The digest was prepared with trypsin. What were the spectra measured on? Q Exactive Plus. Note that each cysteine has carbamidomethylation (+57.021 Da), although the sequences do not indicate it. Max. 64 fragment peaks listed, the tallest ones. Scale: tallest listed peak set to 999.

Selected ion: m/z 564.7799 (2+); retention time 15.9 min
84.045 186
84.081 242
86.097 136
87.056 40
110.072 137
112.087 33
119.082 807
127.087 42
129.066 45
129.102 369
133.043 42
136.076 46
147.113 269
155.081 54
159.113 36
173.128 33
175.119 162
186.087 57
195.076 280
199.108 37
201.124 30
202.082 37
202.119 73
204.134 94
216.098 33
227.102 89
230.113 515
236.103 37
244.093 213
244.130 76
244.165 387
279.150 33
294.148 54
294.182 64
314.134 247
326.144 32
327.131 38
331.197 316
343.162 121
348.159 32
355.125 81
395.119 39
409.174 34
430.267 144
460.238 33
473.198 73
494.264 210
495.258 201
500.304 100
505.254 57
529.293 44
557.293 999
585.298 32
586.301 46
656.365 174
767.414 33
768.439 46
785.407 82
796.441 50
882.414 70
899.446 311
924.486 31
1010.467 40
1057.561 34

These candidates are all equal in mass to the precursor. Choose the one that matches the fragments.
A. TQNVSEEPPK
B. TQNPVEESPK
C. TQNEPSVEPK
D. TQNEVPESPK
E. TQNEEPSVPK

Pick D, TQNEVPESPK.

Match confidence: secure, 99%
Identified fragments: y1+ at 147.113 | y2+ at 244.165 | y3+ at 331.197 | y4+ at 460.238 | y5+ at 557.293 | y5++ at 279.150 | y6+ at 656.365 | y7+ at 785.407 | y8+ at 899.446 | b2+ at 230.113 | b4+ at 473.198 | y1-H2O+ at 129.102 | y8-NH3+ at 882.414 | y9-H2O++ at 505.254 | b3-H2O+ at 326.144 | b3-NH3+ at 327.131 | a2+ at 202.119 | internal-PE-CO at 199.108 | internal-NE-CO at 216.098 | internal-PE at 227.102 | internal-NE at 244.093 | internal-PES at 314.134 | internal-NEV at 343.162 | imm(E-H2O) at 84.045 | imm(K-NH3) at 84.081 | imm(N) at 87.056